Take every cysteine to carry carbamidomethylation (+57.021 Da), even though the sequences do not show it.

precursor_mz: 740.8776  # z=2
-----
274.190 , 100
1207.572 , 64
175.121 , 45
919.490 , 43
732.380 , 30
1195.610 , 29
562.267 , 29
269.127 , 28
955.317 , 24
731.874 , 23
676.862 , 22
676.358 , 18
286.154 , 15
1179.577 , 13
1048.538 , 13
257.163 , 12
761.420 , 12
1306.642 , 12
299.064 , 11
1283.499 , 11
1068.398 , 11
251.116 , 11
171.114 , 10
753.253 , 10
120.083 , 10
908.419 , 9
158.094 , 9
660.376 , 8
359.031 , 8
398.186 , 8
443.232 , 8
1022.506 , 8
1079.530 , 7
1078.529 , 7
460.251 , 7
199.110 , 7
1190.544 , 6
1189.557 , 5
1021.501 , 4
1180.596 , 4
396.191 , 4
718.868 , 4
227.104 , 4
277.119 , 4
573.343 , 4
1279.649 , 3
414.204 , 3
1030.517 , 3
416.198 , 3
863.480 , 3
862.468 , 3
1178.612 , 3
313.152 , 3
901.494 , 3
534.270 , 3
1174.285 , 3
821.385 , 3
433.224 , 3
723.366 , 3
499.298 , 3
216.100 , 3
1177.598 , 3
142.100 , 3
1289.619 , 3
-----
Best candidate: Q[Deamidated]RFEGTTSLGEVR - 99%
Formula: C62H101N19O23 | Error: +6.0 ppm | Matched intensity: 80% | Backbone bonds with an ion: 12 of 12 | Protein: Vacuolar protein sorting-associated protein 26B (VPS26B, Q4G0F5) | Organism: Homo sapiens | Measured neutral mass: 1479.741 Da | Order not shown by the fragments: none
Fragment ions: 120.083 is immonium F, 158.094 is y1-NH3, 171.114 is int(LG), 175.121 is y1, 257.163 is y2-NH3, 269.127 is b2-NH3, 274.190 is y2, 277.119 is int(FE), 286.154 is b2, 416.198 is b3-NH3, 433.224 is b3, 443.232 is y4-NH3, 460.251 is y4, 534.270 is a4, 562.267 is b4, 573.343 is y5, 660.376 is y6, 676.358 is y12++, 676.862 is y12++ isotope, 731.874 is parent-H2O++, 732.380 is parent-H2O++ isotope, 761.420 is y7, 821.385 is b7, 862.468 is y8, 901.494 is y9-H2O, 908.419 is b8, 919.490 is y9, 1021.501 is b9, 1030.517 is y10-H2O, 1048.538 is y10, 1078.529 is b10, 1079.530 is b10 isotope, 1177.598 is y11-H2O, 1179.577 is a11, 1189.557 is b11-H2O, 1190.544 is b11-NH3, 1195.610 is y11, 1207.572 is b11, 1289.619 is b12-NH3, 1306.642 is b12

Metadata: The sample analysed here came from Homo sapiens. These are HCD spectra.